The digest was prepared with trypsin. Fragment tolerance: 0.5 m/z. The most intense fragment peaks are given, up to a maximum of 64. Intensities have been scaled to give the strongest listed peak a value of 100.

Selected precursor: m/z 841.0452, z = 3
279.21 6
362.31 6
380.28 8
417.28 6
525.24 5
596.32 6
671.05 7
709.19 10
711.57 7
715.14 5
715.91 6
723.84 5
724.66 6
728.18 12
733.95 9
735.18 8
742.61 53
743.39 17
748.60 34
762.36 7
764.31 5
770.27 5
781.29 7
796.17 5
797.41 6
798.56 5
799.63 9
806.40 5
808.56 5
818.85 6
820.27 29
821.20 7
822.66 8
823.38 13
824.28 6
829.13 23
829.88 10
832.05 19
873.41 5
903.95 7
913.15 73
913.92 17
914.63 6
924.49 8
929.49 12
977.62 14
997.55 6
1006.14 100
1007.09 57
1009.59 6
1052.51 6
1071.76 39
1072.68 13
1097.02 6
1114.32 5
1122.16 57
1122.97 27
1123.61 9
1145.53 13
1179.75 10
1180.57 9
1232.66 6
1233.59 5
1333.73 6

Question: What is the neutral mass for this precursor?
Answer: It comes to 2520.114 Da, via (m/z − 1.00728) × 3.

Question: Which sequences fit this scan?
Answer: YDTMGEWDTATQNDGTFKDVVK
Match probability: 99%

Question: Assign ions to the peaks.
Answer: 279.21 b_2; 380.28 b_3; 742.61 y_20-H2O(3+); 748.60 y_20(3+) or b_13-H2O(2+); 762.36 y_14(2+); 820.27 y_15(2+); 913.15 y_16(2+); 977.62 y_17(2+); 1006.14 y_18(2+); 1071.76 y_19(2+); 1122.16 y_20(2+); 1179.75 y_21(2+); 1232.66 y_11-H2O; 1233.59 y_11-H2O M+1